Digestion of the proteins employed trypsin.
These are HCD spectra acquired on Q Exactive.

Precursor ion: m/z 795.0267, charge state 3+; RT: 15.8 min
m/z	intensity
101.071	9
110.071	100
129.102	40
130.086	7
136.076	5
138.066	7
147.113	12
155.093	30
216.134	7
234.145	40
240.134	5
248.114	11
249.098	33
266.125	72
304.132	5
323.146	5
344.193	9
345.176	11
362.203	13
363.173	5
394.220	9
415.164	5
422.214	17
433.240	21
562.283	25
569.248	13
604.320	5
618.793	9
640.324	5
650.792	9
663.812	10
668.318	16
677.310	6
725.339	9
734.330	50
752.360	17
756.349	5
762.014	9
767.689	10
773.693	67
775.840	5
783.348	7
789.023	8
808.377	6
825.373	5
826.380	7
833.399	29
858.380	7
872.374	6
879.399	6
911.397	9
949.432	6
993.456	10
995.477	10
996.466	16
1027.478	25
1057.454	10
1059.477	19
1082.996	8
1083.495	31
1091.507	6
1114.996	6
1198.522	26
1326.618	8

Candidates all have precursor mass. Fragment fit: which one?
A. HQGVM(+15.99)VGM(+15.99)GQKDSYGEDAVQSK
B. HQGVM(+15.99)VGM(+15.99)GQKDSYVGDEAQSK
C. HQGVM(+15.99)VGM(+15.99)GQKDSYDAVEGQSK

B fits best.

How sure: high, 99%
Ions assigned:
101.071	Imm-Q
110.071	Imm-H
129.102	y1-H2O
130.086	y1-NH3
136.076	Imm-Y
147.113	y1
216.134	y2-H2O
234.145	y2
248.114	b2-H2O
249.098	b2-NH3
266.125	b2
304.132	int GVM(+15.99)
323.146	b3
344.193	y3-H2O
345.176	y3-NH3
362.203	y3
363.173	b7 2+
394.220	a4
422.214	b4
433.240	y4
562.283	y5
569.248	b5
604.320	b6-CH4SO
640.324	a6
650.792	b12 2+
663.812	y12 2+
668.318	b6
677.310	y6
725.339	b7
734.330	y7
756.349	y14 2+
773.693	prec-CH4SO 3+
775.840	b14 2+
789.023	prec-H2O 3+
808.377	b8-CH4SO
825.373	b15 2+
826.380	y16-CH4SO 2+
833.399	y8
858.380	y16 2+
872.374	b8
911.397	b17 2+
993.456	b10-CH4SO
996.466	y9
1027.478	y20-CH4SO 2+
1057.454	b10
1059.477	y20 2+
1083.495	y10
1114.996	y21-NH3 2+
1198.522	y11
1326.618	y12